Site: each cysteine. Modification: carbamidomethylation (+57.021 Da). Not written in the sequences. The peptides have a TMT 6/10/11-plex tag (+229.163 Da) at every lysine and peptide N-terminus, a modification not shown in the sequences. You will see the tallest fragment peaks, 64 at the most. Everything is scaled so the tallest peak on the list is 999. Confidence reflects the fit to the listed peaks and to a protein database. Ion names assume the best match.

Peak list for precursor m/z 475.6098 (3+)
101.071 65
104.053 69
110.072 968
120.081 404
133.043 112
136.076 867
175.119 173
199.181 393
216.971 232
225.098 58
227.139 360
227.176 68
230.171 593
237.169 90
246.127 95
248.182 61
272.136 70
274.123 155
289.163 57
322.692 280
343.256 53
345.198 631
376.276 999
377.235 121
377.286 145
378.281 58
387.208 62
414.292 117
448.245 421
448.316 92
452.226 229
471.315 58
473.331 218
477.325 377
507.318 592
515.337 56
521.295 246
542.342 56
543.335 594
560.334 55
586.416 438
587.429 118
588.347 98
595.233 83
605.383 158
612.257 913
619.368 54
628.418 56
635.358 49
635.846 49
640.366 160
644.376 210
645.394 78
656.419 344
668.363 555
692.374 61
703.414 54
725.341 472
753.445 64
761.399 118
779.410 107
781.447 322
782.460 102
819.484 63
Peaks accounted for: 104.053 M immonium, 110.072 H immonium, 120.081 F immonium, 136.076 Y immonium, 230.171 tag ion, 322.692 y3++, 376.276 y1, 507.318 y2, 521.295 b3, 640.366 a4, 644.376 y3, 668.363 b4, 781.447 b5
Hits:
1. YAGFIHMK [high, 95%]
Monoisotopic mass: 1423.8052 Da | Share of listed intensity explained: 42% | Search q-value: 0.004 | Protein: Nipped-B protein (Nipbl, A0A0G2K0J4) | Precursor neutral mass: 1423.808 Da

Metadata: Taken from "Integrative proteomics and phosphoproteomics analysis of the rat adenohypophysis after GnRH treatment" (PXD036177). The sample was sourced from Rattus norvegicus. Recorded for this sample: material: adenohypophysis; multiplexed conditions: negative control and GnRH (gonadorelin) treated. Proteins were proteolysed with trypsin. Fragmentation was carried out by HCD, with Q Exactive HF as the instrument.